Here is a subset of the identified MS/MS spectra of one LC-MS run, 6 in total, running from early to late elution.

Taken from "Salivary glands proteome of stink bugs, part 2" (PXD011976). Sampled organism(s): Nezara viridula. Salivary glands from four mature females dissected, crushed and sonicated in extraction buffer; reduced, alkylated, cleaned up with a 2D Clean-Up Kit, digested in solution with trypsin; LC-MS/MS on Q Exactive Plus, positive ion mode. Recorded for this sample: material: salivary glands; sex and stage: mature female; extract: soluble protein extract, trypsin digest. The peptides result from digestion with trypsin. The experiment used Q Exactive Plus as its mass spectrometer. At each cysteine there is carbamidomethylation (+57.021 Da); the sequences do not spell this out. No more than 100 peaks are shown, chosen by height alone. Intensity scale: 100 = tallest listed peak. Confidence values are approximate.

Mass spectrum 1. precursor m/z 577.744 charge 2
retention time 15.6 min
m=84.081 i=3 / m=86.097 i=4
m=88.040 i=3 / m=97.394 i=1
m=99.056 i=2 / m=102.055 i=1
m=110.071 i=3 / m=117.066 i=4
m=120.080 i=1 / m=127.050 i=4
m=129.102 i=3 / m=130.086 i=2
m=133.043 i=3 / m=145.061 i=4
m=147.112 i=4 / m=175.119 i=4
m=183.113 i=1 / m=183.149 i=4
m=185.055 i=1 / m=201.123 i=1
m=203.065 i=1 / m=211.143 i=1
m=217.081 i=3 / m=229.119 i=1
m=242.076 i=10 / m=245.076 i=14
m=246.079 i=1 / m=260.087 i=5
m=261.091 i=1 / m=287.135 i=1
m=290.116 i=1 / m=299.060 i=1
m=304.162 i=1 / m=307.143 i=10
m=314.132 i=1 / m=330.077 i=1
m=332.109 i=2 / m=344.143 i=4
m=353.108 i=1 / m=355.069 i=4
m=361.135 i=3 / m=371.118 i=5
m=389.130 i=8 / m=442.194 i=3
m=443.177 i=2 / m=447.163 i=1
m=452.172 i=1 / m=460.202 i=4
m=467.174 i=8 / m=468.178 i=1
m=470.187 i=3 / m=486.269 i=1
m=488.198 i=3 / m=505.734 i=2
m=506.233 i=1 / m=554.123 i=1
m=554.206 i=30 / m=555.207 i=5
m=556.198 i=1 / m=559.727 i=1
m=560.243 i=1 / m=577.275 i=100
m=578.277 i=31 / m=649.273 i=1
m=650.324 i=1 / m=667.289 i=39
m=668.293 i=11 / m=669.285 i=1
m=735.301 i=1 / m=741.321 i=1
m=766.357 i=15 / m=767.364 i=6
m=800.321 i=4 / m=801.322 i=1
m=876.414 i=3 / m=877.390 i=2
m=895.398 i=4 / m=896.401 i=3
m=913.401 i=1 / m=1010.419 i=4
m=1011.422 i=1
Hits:
1) GSDEVLSCCK | very strong, 99%
PTMs: only the fixed ones
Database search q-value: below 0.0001
From protein: NADH dehydrogenase [ubiquinone] flavoprotein 2, mitochondrial (NEZAVI_LOCUS9012, A0A9P0HCY7)
Species: Nezara viridula
Order not shown by the fragments: G1-S2
Peak labels:
| m/z | ion |
|---|---|
| 147.112 | y(1) |
| 307.143 | y(2) |
| 467.174 | y(3) |
| 554.206 | y(4) |
| 667.289 | y(5) |
| 766.357 | y(6) |
| 895.398 | y(7) |
| 1010.419 | y(8) |
| 145.061 | b(2) |
| 260.087 | b(3) |
| 389.130 | b(4) |
| 488.198 | b(5) |
| 129.102 | y(1)-H2O |
| 130.086 | y(1)-NH3 |
| 290.116 | y(2)-NH3 |
| 649.273 | y(5)-H2O |
| 877.390 | y(7)-H2O |
| 127.050 | b(2)-H2O |
| 242.076 | b(3)-H2O |
| 371.118 | b(4)-H2O |
| 470.187 | b(5)-H2O |
| 117.066 | a(2) |
| 361.135 | a(4) |
| 460.202 | a(5) |
| 183.113 | internal-LS-H2O |
| 185.055 | internal-SD-H2O |
| 201.123 | internal-LS |
| 203.065 | internal-SD |
| 217.081 | internal-DE-CO |
| 229.119 | internal-EV |
| 245.076 | internal-DE |
| 332.109 | internal-SDE |
| 344.143 | internal-DEV |
| 84.081 | immonium K-NH3 |
| 86.097 | immonium L/I |
| 88.040 | immonium D |
| 102.055 | immonium E |
| 133.043 | immonium C(cam) |
| 246.079 | internal-DE iso1 |
| 261.091 | b(3) iso1 |
| 468.178 | y(3) iso1 |
| 555.207 | y(4) iso1 |
| 668.293 | y(5) iso1 |
| 767.364 | y(6) iso1 |
| 896.401 | y(7) iso1 |
| 1011.422 | y(8) iso1 |

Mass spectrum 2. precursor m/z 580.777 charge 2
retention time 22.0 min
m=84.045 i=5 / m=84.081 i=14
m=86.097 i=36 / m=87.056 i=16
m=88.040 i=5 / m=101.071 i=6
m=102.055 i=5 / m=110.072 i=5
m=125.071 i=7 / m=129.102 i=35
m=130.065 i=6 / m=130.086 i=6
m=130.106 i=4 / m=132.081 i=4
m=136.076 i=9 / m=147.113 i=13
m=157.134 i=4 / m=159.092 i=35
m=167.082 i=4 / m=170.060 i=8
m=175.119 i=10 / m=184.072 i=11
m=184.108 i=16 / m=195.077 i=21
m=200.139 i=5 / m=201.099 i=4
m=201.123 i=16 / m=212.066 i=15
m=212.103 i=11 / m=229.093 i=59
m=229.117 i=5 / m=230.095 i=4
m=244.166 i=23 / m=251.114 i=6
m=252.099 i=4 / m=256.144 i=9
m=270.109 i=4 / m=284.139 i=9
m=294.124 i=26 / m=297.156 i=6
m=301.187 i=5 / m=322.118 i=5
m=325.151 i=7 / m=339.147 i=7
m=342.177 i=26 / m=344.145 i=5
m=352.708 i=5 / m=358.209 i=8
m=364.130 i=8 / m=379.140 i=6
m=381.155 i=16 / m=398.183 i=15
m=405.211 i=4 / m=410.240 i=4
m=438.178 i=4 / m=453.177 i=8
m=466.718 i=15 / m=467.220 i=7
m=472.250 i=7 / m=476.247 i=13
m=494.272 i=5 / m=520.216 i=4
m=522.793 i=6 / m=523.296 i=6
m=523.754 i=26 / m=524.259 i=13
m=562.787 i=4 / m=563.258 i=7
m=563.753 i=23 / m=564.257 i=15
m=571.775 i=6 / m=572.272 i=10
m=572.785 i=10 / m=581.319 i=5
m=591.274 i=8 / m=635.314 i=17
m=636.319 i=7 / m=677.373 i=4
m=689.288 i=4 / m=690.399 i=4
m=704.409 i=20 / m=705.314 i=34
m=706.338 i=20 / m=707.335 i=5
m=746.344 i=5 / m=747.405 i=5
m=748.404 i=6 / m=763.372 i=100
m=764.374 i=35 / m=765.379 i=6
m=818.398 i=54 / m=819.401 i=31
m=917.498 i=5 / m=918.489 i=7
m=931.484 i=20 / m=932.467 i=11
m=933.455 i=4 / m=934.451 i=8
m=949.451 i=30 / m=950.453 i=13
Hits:
1) NPWGAYNNPK | very strong, 99%
PTMs: none
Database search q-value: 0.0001
Order not shown by the fragments: G4-A5
Peak labels:
| m/z | ion |
|---|---|
| 147.113 | y(1) |
| 244.166 | y(2) |
| 358.209 | y(3) |
| 472.250 | y(4) |
| 635.314 | y(5) |
| 763.372 | y(7) |
| 949.451 | y(8) |
| 523.754 | y(9)++ |
| 212.103 | b(2) |
| 398.183 | b(3) |
| 129.102 | y(1)-H2O |
| 130.086 | y(1)-NH3 |
| 746.344 | y(7)-NH3 |
| 466.718 | y(8)-NH3++ |
| 195.077 | b(2)-NH3 |
| 381.155 | b(3)-NH3 |
| 438.178 | b(4)-NH3 |
| 87.056 | a(1) |
| 184.108 | a(2) |
| 571.775 | precursor-H2O++ |
| 84.081 | immonium K-NH3 |
| 136.076 | immonium Y |
| 159.092 | immonium W |
| 130.106 | y(1)-H2O iso1 |
| 467.220 | y(8)-NH3++ iso1 |
| 524.259 | y(9)++ iso1 |
| 636.319 | y(5) iso1 |
| 764.374 | y(7) iso1 |
| 765.379 | y(7) iso2 |
| 950.453 | y(8) iso1 |

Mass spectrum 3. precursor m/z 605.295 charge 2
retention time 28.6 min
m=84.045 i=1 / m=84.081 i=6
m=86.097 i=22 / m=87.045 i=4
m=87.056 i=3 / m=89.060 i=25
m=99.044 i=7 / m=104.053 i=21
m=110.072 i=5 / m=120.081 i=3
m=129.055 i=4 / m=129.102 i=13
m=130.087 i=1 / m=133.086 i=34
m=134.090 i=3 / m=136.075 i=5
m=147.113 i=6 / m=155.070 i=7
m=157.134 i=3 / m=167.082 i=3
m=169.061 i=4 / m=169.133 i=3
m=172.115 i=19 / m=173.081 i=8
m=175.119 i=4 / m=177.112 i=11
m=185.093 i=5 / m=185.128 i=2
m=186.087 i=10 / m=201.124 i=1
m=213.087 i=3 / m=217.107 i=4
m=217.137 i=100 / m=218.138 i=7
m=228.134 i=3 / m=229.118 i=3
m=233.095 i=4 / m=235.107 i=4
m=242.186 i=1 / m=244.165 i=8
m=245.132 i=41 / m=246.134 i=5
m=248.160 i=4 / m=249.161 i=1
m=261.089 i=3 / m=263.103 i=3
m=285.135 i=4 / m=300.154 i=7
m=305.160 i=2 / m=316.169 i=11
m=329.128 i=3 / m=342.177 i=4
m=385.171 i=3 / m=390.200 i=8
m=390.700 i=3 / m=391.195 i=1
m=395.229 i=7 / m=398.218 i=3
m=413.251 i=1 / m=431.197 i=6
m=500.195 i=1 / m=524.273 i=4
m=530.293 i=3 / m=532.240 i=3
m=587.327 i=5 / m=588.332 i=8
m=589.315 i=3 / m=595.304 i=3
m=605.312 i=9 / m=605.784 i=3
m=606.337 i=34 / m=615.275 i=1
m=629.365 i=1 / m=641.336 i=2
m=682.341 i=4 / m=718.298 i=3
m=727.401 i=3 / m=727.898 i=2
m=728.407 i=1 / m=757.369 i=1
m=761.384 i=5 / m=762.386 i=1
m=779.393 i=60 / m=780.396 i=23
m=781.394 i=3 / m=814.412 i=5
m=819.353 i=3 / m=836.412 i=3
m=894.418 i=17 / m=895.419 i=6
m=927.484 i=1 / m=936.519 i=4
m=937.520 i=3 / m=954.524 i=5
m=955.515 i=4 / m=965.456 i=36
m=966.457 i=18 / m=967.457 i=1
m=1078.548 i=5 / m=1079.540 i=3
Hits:
1) MLADPSAEFTK | very strong, 99%
PTMs: none
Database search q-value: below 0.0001
From protein: Peroxiredoxin-5 (NEZAVI_LOCUS15772, A0A9P0HV44)
Species: Nezara viridula
Order not shown by the fragments: none
Peak labels:
| m/z | ion |
|---|---|
| 147.113 | y(1) |
| 248.160 | y(2) |
| 395.229 | y(3) |
| 524.273 | y(4) |
| 595.304 | y(5) |
| 682.341 | y(6) |
| 779.393 | y(7) |
| 390.200 | y(7)++ |
| 894.418 | y(8) |
| 965.456 | y(9) |
| 1078.548 | y(10) |
| 245.132 | b(2) |
| 316.169 | b(3) |
| 431.197 | b(4) |
| 615.275 | b(6) |
| 129.102 | y(1)-H2O |
| 130.087 | y(1)-NH3 |
| 761.384 | y(7)-H2O |
| 217.137 | a(2) |
| 157.134 | internal-LA-CO |
| 167.082 | internal-PS-H2O |
| 185.093 | internal-PS |
| 185.128 | internal-LA |
| 213.087 | internal-DP |
| 300.154 | internal-LAD |
| 385.171 | internal-PSAE |
| 532.240 | internal-PSAEF |
| 84.045 | immonium E-H2O |
| 84.081 | immonium K-NH3 |
| 86.097 | immonium L/I |
| 104.053 | immonium M |
| 120.081 | immonium F |
| 218.138 | a(2) iso1 |
| 246.134 | b(2) iso1 |
| 390.700 | y(7)++ iso1 |
| 762.386 | y(7)-H2O iso1 |
| 780.396 | y(7) iso1 |
| 781.394 | y(7) iso2 |
| 895.419 | y(8) iso1 |
| 966.457 | y(9) iso1 |
| 967.457 | y(9) iso2 |

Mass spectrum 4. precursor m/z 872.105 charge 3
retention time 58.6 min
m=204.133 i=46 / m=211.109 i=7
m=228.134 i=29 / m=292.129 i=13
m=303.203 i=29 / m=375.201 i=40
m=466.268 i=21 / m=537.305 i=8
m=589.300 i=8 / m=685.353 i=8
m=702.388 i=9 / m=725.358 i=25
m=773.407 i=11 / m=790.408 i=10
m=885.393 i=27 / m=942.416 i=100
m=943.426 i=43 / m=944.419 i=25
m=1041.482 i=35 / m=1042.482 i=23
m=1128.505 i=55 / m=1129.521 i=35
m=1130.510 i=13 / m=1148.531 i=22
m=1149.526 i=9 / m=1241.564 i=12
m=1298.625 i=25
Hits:
1) LNFIDVATGSLGQGLSVGCGMAYVGK | very strong, 99%
PTMs: only the fixed ones
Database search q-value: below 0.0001
From protein: transketolase (NEZAVI_LOCUS4462, A0A9P0EC84)
Species: Nezara viridula
Order not shown by the fragments: L1-N2, I4-V6, T8-Q13, G14-L15, G20-M21, G25-K26
Peak labels:
| m/z | ion |
|---|---|
| 204.133 | y(2) |
| 303.203 | y(3) |
| 466.268 | y(4) |
| 537.305 | y(5) |
| 725.358 | y(7) |
| 885.393 | y(8) |
| 942.416 | y(9) |
| 1041.482 | y(10) |
| 1128.505 | y(11) |
| 1298.625 | y(13) |
| 228.134 | b(2) |
| 375.201 | b(3) |
| 702.388 | b(6) |
| 773.407 | b(7) |
| 211.109 | b(2)-NH3 |
| 685.353 | b(6)-NH3 |
| 943.426 | y(9) iso1 |
| 1042.482 | y(10) iso1 |

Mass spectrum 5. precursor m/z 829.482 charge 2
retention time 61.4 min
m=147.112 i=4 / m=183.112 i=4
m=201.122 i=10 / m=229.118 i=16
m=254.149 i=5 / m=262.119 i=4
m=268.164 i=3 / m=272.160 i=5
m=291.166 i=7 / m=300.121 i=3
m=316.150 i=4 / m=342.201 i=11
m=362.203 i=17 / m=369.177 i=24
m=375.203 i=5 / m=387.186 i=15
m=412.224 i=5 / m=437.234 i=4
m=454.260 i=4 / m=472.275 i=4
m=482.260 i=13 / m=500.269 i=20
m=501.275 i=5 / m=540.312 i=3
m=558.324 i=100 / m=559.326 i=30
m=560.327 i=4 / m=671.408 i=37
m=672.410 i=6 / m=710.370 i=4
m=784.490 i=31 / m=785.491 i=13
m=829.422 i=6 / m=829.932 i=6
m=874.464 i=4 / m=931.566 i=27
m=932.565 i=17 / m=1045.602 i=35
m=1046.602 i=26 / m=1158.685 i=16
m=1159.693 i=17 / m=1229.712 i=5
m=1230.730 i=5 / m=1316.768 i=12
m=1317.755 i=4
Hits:
1) LDLSALNFIIPVAGSK | very strong, 99%
PTMs: none
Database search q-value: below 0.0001
From protein: SMP-30/Gluconolactonase/LRE-like region domain-containing protein (NEZAVI_LOCUS3278, A0A9P0E7U5)
Species: Nezara viridula
Order not shown by the fragments: L1-D2, P11-V12, G14-S15
Peak labels:
| m/z | ion |
|---|---|
| 147.112 | y(1) |
| 291.166 | y(3) |
| 362.203 | y(4) |
| 558.324 | y(6) |
| 671.408 | y(7) |
| 784.490 | y(8) |
| 931.566 | y(9) |
| 1045.602 | y(10) |
| 1158.685 | y(11) |
| 1229.712 | y(12) |
| 229.118 | b(2) |
| 342.201 | b(3) |
| 500.269 | b(5) |
| 874.464 | b(8) |
| 540.312 | y(6)-H2O |
| 482.260 | b(5)-H2O |
| 710.370 | b(7)-NH3 |
| 201.122 | a(2) |
| 472.275 | a(5) |
| 254.149 | internal-LSA-H2O |
| 262.119 | internal-NF |
| 268.164 | internal-PVA |
| 272.160 | internal-LSA |
| 316.150 | internal-DLS |
| 375.203 | internal-LNF |
| 387.186 | internal-DLSA |
| 501.275 | b(5) iso1 |
| 559.326 | y(6) iso1 |
| 560.327 | y(6) iso2 |
| 672.410 | y(7) iso1 |
| 785.491 | y(8) iso1 |
| 932.565 | y(9) iso1 |
| 1046.602 | y(10) iso1 |
| 1159.693 | y(11) iso1 |

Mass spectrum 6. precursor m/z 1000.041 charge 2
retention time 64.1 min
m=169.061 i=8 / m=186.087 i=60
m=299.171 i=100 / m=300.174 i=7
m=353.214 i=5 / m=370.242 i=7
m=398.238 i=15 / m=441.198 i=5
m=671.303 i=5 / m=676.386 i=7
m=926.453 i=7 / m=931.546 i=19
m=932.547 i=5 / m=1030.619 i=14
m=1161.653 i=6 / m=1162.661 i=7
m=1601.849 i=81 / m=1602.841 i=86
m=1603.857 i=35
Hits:
1) GQLVPDEVMVGVVLSEISK | strong, 90%
PTMs: none
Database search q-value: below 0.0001
From protein: GTP:AMP phosphotransferase, mitochondrial (Adk3, A0A9P0HKY6)
Species: Nezara viridula
Order not shown by the fragments: G1-Q2, P5-V8, G11-V13, L14-K19
Peak labels:
| m/z | ion |
|---|---|
| 676.386 | y(6) |
| 931.546 | y(9) |
| 1030.619 | y(10) |
| 1161.653 | y(11) |
| 1601.849 | y(15) |
| 186.087 | b(2) |
| 299.171 | b(3) |
| 398.238 | b(4) |
| 169.061 | b(2)-NH3 |
| 370.242 | a(4) |
| 441.198 | internal-VPDE |
| 671.303 | internal-PDEVMV |
| 300.174 | b(3) iso1 |
| 932.547 | y(9) iso1 |
| 1162.661 | y(11) iso1 |
| 1602.841 | y(15) iso1 |
| 1603.857 | y(15) iso2 |